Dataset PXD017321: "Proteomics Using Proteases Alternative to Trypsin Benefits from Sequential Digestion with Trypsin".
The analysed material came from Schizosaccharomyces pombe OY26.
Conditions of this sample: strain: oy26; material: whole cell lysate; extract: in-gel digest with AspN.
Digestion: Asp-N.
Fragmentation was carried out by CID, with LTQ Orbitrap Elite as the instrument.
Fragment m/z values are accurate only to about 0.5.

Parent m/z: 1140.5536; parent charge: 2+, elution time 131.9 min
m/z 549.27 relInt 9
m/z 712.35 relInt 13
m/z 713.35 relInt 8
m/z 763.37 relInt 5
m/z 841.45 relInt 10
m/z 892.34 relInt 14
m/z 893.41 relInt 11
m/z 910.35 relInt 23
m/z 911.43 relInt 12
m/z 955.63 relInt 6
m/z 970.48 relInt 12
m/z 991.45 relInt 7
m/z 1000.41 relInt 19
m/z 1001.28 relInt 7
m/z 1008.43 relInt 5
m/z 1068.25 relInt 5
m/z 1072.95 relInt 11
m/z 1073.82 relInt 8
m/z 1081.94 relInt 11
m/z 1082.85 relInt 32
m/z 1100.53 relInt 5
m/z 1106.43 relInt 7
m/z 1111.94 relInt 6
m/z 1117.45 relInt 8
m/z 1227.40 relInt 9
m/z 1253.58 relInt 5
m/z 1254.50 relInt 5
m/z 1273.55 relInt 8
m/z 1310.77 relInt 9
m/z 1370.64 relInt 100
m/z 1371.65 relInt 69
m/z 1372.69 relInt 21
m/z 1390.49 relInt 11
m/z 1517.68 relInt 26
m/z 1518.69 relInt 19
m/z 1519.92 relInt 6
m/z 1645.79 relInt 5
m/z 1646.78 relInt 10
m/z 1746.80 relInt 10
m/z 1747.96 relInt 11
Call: DIAAYTQFPGVFEEYRQFV
Reliability: 99%
PTMs: none; Elemental formula: C108H150N24O31; Intensity explained: 74%; Backbone bonds with an ion: 15 of 18; Protein match: Pyruvate carboxylase (pyr1, Q9UUE1); Protein positions: 1010-1028; Protein's organism: Schizosaccharomyces pombe; Neutral mass: 2279.093 Da; Order taken from the database: I2-A3, G10-V11, R16-Q17
Peak labels: 549.27 (y4) | 712.35 (y5) | 841.45 (y6) | 970.48 (y7) | 1117.45 (y8) | 1273.55 (y10) | 1370.64 (y11) | 1517.68 (y12) | 1645.79 (y13) | 1746.80 (y14) | 955.63 (y15++) | 991.45 (y16++) | 1082.85 (y18++) | 763.37 (b7) | 910.35 (b8) | 1310.77 (b12) | 1008.43 (b17++) | 1081.94 (b18++) | 1100.53 (y8-NH3) | 892.34 (b8-H2O) | 911.43 (b8 iso1) | 1371.65 (y11 iso1) | 1518.69 (y12 iso1) | 1747.96 (y14 iso1)